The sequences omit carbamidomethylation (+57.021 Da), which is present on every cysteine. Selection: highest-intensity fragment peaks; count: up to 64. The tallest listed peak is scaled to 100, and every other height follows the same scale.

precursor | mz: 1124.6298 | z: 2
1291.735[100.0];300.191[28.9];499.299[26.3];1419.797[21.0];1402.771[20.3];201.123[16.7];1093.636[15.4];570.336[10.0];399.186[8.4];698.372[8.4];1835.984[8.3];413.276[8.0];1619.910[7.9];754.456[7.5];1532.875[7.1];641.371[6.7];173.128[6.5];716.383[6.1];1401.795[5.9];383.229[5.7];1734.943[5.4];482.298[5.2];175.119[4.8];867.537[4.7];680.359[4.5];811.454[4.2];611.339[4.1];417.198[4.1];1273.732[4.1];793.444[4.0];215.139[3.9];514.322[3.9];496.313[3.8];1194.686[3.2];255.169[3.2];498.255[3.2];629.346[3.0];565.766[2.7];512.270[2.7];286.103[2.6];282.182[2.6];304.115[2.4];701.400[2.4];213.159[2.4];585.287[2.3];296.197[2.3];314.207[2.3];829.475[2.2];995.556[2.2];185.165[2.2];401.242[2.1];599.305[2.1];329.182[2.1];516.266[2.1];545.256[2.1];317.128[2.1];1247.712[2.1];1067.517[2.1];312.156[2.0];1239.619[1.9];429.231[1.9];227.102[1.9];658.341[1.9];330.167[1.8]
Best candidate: SLVITDSIQPTPEILAAPNIR
Assignment confidence: 99%
Matched intensity: 86% | Backbone bonds with an ion: 16 of 20 | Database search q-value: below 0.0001 | Measured neutral mass: 2247.245 Da
Ion assignments:
1291.735[100.0] y12;300.191[28.9] b3;499.299[26.3] y4;1419.797[21.0] y13;1402.771[20.3] y13-NH3;201.123[16.7] b2;1093.636[15.4] y10;570.336[10.0] y5;399.186[8.4] none;698.372[8.4] b7-H2O;1835.984[8.3] y17;413.276[8.0] b4;1619.910[7.9] y15;754.456[7.5] y7;1532.875[7.1] y14;641.371[6.7] y6;173.128[6.5] a2;716.383[6.1] b7;1401.795[5.9] y13-H2O;383.229[5.7] none;1734.943[5.4] y16;482.298[5.2] none;175.119[4.8] y1;867.537[4.7] y8;680.359[4.5] none;811.454[4.2] b8-H2O;611.339[4.1] b6-H2O;417.198[4.1] internal ITDS;1273.732[4.1] y12-H2O;793.444[4.0] none;215.139[3.9] internal IT;514.322[3.9] b5;496.313[3.8] b5-H2O;1194.686[3.2] y11;255.169[3.2] none;498.255[3.2] none;629.346[3.0] b6;565.766[2.7] none;512.270[2.7] none;286.103[2.6] internal TDS-H2O;282.182[2.6] b3-H2O;304.115[2.4] internal TDS;701.400[2.4] y13-H2O(2+);213.159[2.4] internal LV;585.287[2.3] none;296.197[2.3] internal VIT-H2O;314.207[2.3] internal VIT;829.475[2.2] none;995.556[2.2] none;185.165[2.2] internal LV-CO;401.242[2.1] none;599.305[2.1] none;329.182[2.1] internal SIQ;516.266[2.1] none;545.256[2.1] none;317.128[2.1] none;1247.712[2.1] none;1067.517[2.1] none;312.156[2.0] internal ITD-H2O;1239.619[1.9] none;429.231[1.9] internal VITD;227.102[1.9] internal PE;658.341[1.9] none;330.167[1.8] internal ITD

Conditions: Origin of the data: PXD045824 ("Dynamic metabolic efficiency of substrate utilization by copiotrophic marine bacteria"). Organisms in this study: Alteromonas macleodii and Ruegeria pomeroyi DSS-3. Sample conditions: strain: DSS-3; material: cells; medium: glucose + acetate. Proteins were proteolysed with trypsin. Analysis was carried out on Orbitrap Fusion.